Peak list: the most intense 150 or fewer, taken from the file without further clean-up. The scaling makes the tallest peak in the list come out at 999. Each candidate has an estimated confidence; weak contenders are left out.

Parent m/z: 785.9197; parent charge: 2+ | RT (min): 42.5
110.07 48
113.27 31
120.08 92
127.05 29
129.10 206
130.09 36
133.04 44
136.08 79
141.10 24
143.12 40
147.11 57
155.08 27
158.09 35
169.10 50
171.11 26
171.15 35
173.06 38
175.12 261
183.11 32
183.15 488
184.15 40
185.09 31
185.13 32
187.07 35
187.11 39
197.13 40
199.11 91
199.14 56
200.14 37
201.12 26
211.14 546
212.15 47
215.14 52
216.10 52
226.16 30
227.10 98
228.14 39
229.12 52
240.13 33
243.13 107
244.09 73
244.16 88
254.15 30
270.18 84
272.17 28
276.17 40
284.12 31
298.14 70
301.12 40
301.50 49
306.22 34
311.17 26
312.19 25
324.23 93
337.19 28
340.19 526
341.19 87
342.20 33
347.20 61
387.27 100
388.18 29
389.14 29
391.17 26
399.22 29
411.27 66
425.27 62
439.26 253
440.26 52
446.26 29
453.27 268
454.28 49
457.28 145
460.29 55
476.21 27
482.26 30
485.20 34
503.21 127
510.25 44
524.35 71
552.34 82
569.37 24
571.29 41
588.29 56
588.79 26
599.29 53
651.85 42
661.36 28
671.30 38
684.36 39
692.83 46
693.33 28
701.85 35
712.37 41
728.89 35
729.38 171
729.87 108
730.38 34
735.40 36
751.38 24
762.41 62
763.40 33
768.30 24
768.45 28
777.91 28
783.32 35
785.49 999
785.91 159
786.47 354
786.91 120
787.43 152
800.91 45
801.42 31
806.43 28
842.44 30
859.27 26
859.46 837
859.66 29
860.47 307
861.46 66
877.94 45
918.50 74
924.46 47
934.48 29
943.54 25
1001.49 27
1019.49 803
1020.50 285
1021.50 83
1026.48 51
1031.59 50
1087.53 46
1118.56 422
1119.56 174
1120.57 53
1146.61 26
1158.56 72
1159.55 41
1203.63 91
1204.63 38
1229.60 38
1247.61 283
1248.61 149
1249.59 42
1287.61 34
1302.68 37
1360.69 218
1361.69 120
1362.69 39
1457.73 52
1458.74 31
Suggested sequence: IPLEVC(+57.02)PTSNIATR (firm)
Elemental formula: C67H115N19O22S | Explained intensity: 58% | Protein match: Adenosine deaminase (OGH68_26735, A0ABY6ICG8) | Order not fixed by the main ion series: S9-N10
What each peak is: 133.04 is Imm-C(cam), 158.09 is y1-NH3, 171.11 is int(PT-CO), 175.12 is y1, 183.15 is a2, 184.15 is a2 M+1, 185.13 is int(IA), 199.11 is int(PT), 200.14 is int(NI-CO), 201.12 is int(EV-CO), 211.14 is b2, 212.15 is b2 M+1, 215.14 is int(LE-CO), 228.14 is int(NI), 229.12 is int(EV), 243.13 is int(LE), 276.17 is y2, 306.22 is b3-H2O, 324.23 is b3, 340.19 is int(PLE), 341.19 is int(PLE) M+1, 342.20 is int(LEV), 347.20 is y3, 425.27 is a4, 439.26 is int(PLEV), 440.26 is int(PLEV) M+1, 453.27 is b4, 454.28 is b4 M+1, 460.29 is y4, 510.25 is y9(2+), 524.35 is a5, 552.34 is b5, 599.29 is int(PLEVC(+57.02)), 661.36 is y6, 712.37 is b6, 729.38 is y13(2+), 762.41 is y7, 785.91 is precursor(2+), 842.44 is y8-NH3, 859.46 is y8, 860.47 is y8 M+1, 1001.49 is y9-H2O, 1019.49 is y9, 1020.50 is y9 M+1, 1021.50 is y9 M+2, 1118.56 is y10, 1119.56 is y10 M+1, 1120.57 is y10 M+2, 1229.60 is y11-H2O, 1247.61 is y11, 1248.61 is y11 M+1, 1360.69 is y12, 1361.69 is y12 M+1, 1362.69 is y12 M+2, 1457.73 is y13, 1458.74 is y13 M+1
Probably mixed in: VSPEAYDEVVATYK [z=2] - 147.11 is y1, 187.11 is b2, 482.26 is y4, 924.46 is y8, 1087.53 is y9, 1158.56 is y10, 1287.61 is y11

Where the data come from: This sample is of Streptomyces peucetius subsp. caesius origin. Cleaved with trypsin. Spectra from Q Exactive HF, fragmentation method HCD.